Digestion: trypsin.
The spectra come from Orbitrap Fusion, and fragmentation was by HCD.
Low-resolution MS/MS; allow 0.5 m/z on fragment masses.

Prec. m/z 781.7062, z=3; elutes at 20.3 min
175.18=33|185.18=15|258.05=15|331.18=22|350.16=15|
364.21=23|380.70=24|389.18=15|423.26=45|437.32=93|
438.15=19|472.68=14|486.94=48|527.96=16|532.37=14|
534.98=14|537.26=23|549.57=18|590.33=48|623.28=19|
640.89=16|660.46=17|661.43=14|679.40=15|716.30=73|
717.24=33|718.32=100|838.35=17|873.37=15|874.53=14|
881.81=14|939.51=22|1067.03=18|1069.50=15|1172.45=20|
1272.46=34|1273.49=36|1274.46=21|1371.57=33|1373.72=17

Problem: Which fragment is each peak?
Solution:
| m/z | ion |
|---|---|
| 175.18 | y1 |
| 437.32 | y3 |
| 623.28 | y5 |
| 838.35 | y7 |
| 939.51 | y8 |
| 1272.46 | y11 |
| 1371.57 | y12 |
| 350.16 | b3 |
| 679.40 | b6 |
| 873.37 | b8 |
| 486.94 | b9 2+ |
| 1172.45 | b11 |
| 532.37 | b5-H2O |
| 718.32 | b7-H2O |
| 185.18 | a2 |
| 438.15 | y3 isotope |

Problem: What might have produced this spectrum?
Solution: VLHEAEGHVVTCETNTGEVYR - 99%

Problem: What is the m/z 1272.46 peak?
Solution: Peak at m/z 1272.46, assigned y11: the last 11 residues (TCETNTGEVYR), charge 1+.

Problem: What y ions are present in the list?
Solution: y1, y3, y5, y7, y8, y11 and y12.

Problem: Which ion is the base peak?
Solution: The annotation at m/z 718.32 is b7-H2O, which stands for the first 7 residues (VLHEAEG), charge 1+ after loss of water.